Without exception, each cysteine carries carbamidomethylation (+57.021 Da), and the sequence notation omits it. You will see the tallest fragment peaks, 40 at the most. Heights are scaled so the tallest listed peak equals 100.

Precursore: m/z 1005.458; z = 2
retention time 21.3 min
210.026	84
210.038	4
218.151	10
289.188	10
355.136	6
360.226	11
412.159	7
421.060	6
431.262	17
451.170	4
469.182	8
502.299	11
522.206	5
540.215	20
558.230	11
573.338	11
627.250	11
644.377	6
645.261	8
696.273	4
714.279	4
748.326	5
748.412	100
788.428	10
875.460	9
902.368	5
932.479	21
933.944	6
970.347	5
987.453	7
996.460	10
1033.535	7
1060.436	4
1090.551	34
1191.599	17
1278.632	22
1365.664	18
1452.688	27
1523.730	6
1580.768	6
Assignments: y2 +AK = 218.151; y3 +A = 289.188; y4 +A = 360.226; y5 +A = 431.262; y6 +A = 502.299; y7 +A = 573.338; y8 +A = 644.377; y10 +GS = 788.428; y11 +S = 875.460; y12 +G = 932.479; y13 +T = 1033.535; y14 +G = 1090.551; y15 +T = 1191.599; y16 +S = 1278.632; y17 +S = 1365.664; y18 +S = 1452.688; y19 +A = 1523.730; y20 +G = 1580.768; b9 = 558.230; b10 +S = 645.261; b6-H2O = 355.136; b7-H2O = 412.159; b8-H2O = 469.182; b9-H2O = 540.215; b10-H2O = 627.250; b11-H2O = 714.279; b13-H2O = 902.368; b15-H2O = 1060.436; prec-H2O^2 = 996.460
Best candidate: SGGGGGGGASSSTGTGSGSAAAAAAAK
Confidence in the match: near certain, 99%
Alternative assignments: none
Mods: none; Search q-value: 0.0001; Species: Chlamydomonas reinhardtii; Precursor neutral mass: 2008.901 Da; Residues whose order the peaks leave open: S1-G7, G18-S19, A26-K27

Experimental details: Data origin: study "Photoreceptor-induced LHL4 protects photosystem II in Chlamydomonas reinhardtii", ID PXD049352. Species sampled: Chlamydomonas reinhardtii. Mildly lysed cells crosslinked with DMTMM, thylakoids purified and separated by BN-PAGE; LHL4 bands excised, re-crosslinked, in-gel digested; 180 min LC gradient, Orbitrap Exploris 480, stepped HCD, charge 3-8. Digest: trypsin. The peptides were measured on Orbitrap Exploris 480.